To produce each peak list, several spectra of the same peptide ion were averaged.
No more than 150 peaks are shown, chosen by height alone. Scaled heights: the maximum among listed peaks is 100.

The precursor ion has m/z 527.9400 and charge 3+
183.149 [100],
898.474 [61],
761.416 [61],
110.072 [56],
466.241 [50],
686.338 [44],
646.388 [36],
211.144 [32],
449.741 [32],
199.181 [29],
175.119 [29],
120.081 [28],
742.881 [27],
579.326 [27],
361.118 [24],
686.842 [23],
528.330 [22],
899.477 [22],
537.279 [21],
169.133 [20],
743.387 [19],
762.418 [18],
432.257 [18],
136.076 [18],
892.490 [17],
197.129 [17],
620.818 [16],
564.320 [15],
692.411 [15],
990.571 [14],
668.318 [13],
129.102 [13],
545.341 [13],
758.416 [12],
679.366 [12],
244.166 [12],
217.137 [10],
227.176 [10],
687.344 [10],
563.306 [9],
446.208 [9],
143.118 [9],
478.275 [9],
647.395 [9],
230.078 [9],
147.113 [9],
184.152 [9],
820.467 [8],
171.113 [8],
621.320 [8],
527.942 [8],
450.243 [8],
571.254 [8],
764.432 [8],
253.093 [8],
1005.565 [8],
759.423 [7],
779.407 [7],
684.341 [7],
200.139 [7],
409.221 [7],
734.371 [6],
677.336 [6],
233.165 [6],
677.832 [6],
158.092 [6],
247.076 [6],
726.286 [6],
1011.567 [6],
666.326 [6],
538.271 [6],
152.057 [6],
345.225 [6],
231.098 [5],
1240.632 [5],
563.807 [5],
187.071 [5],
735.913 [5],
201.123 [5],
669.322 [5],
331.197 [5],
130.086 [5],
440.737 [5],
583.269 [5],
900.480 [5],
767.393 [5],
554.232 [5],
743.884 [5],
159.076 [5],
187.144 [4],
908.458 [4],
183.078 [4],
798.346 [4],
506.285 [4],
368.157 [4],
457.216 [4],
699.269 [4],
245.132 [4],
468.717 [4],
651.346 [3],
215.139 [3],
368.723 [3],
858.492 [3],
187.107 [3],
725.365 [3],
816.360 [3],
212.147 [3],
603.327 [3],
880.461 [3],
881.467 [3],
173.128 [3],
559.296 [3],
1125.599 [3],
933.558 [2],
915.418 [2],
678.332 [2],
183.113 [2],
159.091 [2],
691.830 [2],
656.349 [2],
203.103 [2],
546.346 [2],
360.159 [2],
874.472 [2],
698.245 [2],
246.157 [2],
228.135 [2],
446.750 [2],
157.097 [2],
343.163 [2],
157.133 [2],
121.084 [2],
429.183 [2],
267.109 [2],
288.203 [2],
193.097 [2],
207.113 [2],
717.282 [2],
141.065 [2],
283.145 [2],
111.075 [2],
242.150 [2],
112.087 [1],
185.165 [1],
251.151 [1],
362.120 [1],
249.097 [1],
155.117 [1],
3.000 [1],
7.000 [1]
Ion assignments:
| m/z | ion |
|---|---|
| 175.119 | y1 +R |
| 288.203 | y2 +L |
| 345.225 | y3 +G |
| 432.257 | y4 +S |
| 545.341 | y5 +L |
| 646.388 | y6 +T |
| 761.416 | y7 +D |
| 898.474 | y8 +H |
| 449.741 | y8 2+ |
| 1011.567 | y9 +I |
| 506.285 | y9 2+ |
| 1125.599 | y10 +N |
| 563.306 | y10 2+ |
| 1240.632 | y11 +D |
| 620.818 | y11 2+ |
| 686.338 | y12 2+ +M |
| 742.881 | y13 2+ +L |
| 211.144 | b2 +PL |
| 457.216 | b4 +MD |
| 571.254 | b5 +N |
| 684.341 | b6 +I |
| 468.717 | b8 2+ +HD |
| 158.092 | y1-NH3 |
| 880.461 | y8-H2O |
| 440.737 | y8-H2O 2+ |
| 677.336 | y12-H2O 2+ |
| 734.371 | y13-NH3 2+ |
| 554.232 | b5-NH3 |
| 666.326 | b6-H2O |
| 183.149 | a2 |
| 656.349 | a6 |
| 527.942 | p 3+ |
| 143.118 | int GL-CO |
| 171.113 | int GL |
| 173.128 | int LS-CO |
| 183.113 | int LS-H2O |
| 187.144 | int TL-CO |
| 197.129 | int TL-H2O |
| 200.139 | int NI-CO |
| 201.123 | int LS |
| 215.139 | int TL |
| 217.137 | int LM-CO |
| 228.135 | int NI |
| 230.078 | int DN |
| 245.132 | int LM |
| 247.076 | int MD |
| 251.151 | int IH |
| 253.093 | int HD |
| 343.163 | int DNI |
| 360.159 | int LMD |
| 361.118 | int MDN |
| 110.072 | immonium H |
| 112.087 | immonium R-NH3 |
| 111.075 | immonium H isotope |
| 184.152 | a2 isotope |
| 212.147 | b2 isotope |
| 362.120 | int MDN isotope |
| 450.243 | y8 2+ isotope |
| 546.346 | y5 isotope |
| 563.807 | y10 2+ isotope |
| 621.320 | y11 2+ isotope |
| 647.395 | y6 isotope |
| 677.832 | y12-H2O 2+ isotope |
| 678.332 | y12-H2O 2+ 2nd isotope |
| 686.842 | y12 2+ isotope |
| 687.344 | y12 2+ 2nd isotope |
| 743.387 | y13 2+ isotope |
| 743.884 | y13 2+ 2nd isotope |
| 762.418 | y7 isotope |
| 881.467 | y8-H2O isotope |
| 899.477 | y8 isotope |
| 900.480 | y8 2nd isotope |
Candidate peptides:
1) PLMDNIHDTLSGLR (firm)
Elemental formula: C67H112N20O22S
Theoretical neutral mass: 1580.7981 Da
Cleavages seen: 13 of 13
Source protein: Protein YfbM (yfbM, P76483)
Residues: 25-38
Protein's organism: Escherichia coli
Stretches of unproven order: none

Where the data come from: Sampled organism(s): Escherichia coli. The method of fragmentation was HCD.